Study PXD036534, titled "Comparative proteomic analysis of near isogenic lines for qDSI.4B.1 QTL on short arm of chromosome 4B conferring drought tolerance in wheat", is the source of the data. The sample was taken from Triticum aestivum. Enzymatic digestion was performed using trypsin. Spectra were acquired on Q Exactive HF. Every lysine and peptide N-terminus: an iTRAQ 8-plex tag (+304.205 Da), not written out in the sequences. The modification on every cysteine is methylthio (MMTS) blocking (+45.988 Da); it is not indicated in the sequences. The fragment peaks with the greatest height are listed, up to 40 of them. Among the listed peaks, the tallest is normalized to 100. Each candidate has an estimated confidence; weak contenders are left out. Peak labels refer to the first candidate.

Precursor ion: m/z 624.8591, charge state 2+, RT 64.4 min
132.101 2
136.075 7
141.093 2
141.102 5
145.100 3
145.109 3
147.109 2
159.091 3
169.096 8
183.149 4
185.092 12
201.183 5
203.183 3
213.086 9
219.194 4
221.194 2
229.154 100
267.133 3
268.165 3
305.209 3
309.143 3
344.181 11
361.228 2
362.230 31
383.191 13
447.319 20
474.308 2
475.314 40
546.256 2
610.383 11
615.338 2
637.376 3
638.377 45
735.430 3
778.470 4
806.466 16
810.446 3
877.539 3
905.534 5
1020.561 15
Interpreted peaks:
mz,ion
132.101,y1
229.154,y2
344.181,y3
362.230,b1
475.314,b2
638.377,b3
735.430,b4
806.466,b5
905.534,b6
1020.561,b7
447.319,a2
610.383,a3
778.470,a5
877.539,a6
141.102,internal PA-CO
169.096,internal PA
185.092,internal DP-CO
213.086,internal DP
268.165,internal PAV
383.191,internal PAVD
136.075,Imm-Y
305.209,tag ion
Candidate: GIYPAVDPL (confidence 99%)
Modifications: only the fixed ones
Molecular formula: C52[13C]7H93N12[15N]O16
Error: -2.6 ppm
Matched intensity: 87%
Termini: one end was not made by the enzyme